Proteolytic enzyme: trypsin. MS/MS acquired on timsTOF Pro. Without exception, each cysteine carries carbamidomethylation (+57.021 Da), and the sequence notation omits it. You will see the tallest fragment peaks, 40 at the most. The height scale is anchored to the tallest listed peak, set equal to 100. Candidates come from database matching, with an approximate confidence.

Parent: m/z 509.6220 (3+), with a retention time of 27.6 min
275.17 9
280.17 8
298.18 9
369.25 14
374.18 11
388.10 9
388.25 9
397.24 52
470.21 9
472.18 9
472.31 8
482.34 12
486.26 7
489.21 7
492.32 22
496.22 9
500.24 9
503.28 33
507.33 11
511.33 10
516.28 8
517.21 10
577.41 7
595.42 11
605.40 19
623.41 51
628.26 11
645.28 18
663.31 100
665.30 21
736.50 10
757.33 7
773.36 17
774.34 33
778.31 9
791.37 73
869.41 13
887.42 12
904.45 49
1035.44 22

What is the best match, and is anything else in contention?
PSIVLLLQCDIQK, almost certain, 99%

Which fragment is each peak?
{"275.17": "y(2)+", "280.17": "b(3)-H2O+", "298.18": "b(3)+", "369.25": "a(4)+", "388.25": "y(3)+", "397.24": "b(4)+", "486.26": "y(4)-NH3+", "492.32": "b(5)-H2O+", "503.28": "y(4)+", "517.21": "int LQCD", "595.42": "a(6)+", "605.40": "b(6)-H2O+", "623.41": "b(6)+", "663.31": "y(5)+", "736.50": "b(7)+", "773.36": "y(6)-H2O+", "774.34": "y(6)-NH3+", "791.37": "y(6)+", "887.42": "y(7)-NH3+", "904.45": "y(7)+"}

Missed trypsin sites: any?
No site was missed.